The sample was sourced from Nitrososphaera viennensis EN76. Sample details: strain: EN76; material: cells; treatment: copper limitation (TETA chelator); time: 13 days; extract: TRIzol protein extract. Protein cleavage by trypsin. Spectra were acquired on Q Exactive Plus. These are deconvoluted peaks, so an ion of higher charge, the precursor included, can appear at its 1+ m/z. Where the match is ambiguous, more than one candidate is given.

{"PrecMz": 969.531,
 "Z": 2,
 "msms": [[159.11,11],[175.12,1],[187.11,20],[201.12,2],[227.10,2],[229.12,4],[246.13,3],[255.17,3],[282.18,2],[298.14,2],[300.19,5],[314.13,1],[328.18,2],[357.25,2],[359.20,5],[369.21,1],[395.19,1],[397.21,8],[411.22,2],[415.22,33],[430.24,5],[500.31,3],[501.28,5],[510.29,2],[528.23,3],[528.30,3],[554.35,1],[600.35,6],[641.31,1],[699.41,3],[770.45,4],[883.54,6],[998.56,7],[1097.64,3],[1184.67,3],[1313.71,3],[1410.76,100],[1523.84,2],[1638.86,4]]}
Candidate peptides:
1. SVLDIPESVDLAVVAAPSR	confident
Modifications: none
Molecular formula: C85H144N22O29
Protein match: Acetyl-CoA synthetase (ADP-forming) (NVIE_024650, A0A060HJJ1)
Protein positions: 58-76
Observed mass: 1937.047 Da
Ions assigned:
159.11 a2
175.12 y1
187.11 b2
201.12 int(LD-CO)
227.10 int(PE)
229.12 int(LD)
282.18 b3-H2O
300.19 b3
314.13 int(PES)
328.18 int(VLD)
359.20 y3
397.21 b4-H2O
415.22 b4
430.24 y4
500.31 a5
501.28 y5
510.29 b5-H2O
528.23 int(PESVD)
528.30 b5
600.35 y6
641.31 int(PESVDL)
699.41 y7
770.45 y8
883.54 y9
998.56 y10
1097.64 y11
1184.67 y12
1313.71 y13
1410.76 y14
1523.84 y15
1638.86 y16